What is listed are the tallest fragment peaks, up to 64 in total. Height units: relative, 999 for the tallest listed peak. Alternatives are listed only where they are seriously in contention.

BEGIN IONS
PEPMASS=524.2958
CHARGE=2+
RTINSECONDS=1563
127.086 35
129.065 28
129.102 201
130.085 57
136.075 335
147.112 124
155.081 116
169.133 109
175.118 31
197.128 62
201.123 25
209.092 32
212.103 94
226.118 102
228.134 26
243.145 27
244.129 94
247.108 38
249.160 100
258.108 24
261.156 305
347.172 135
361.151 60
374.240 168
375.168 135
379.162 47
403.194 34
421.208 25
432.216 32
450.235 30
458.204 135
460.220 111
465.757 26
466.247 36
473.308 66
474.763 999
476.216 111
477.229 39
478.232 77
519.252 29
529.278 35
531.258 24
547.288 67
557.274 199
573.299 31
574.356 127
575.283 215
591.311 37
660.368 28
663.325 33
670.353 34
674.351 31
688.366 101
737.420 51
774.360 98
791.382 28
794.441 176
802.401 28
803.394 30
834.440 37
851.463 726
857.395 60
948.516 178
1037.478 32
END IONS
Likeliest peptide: VPGGYTVINK - 99%
Elemental formula: C48H78N12O14; Theoretical neutral mass: 1046.5760 Da; Source protein: Homogentisate 1,2-dioxygenase (Hgd, O09173); Species: Mus musculus; Observed mass: 1046.577 Da; Order taken from the database: none
Annotated peaks:
m/z 147.112: y1
m/z 261.156: y2
m/z 374.240: y3
m/z 473.308: y4
m/z 574.356: y5
m/z 737.420: y6
m/z 794.441: y7
m/z 851.463: y8
m/z 948.516: y9
m/z 474.763: y9^2
m/z 197.128: b2
m/z 575.283: b6
m/z 674.351: b7
m/z 129.102: y1-H2O
m/z 130.085: y1-NH3
m/z 243.145: y2-H2O
m/z 244.129: y2-NH3
m/z 834.440: y8-NH3
m/z 465.757: y9-H2O^2
m/z 466.247: y9-NH3^2
m/z 557.274: b6-H2O
m/z 169.133: a2
m/z 547.288: a6
m/z 127.086: internal-PG-CO
m/z 155.081: internal-PG
m/z 201.123: internal-TV
m/z 212.103: internal-PGG
m/z 228.134: internal-IN
m/z 375.168: internal-PGGY
m/z 379.162: internal-GGYT
m/z 421.208: internal-GYTV
m/z 476.216: internal-PGGYT
m/z 136.075: immonium Y

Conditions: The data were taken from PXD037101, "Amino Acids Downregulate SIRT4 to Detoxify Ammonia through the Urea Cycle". The specimen is from Mus musculus. Sample details: material: liver; extract: carbamyl-lysine peptide immunoenrichment. Digestion was done with trypsin. Fragmentation was carried out by HCD, with Orbitrap Fusion Lumos as the instrument.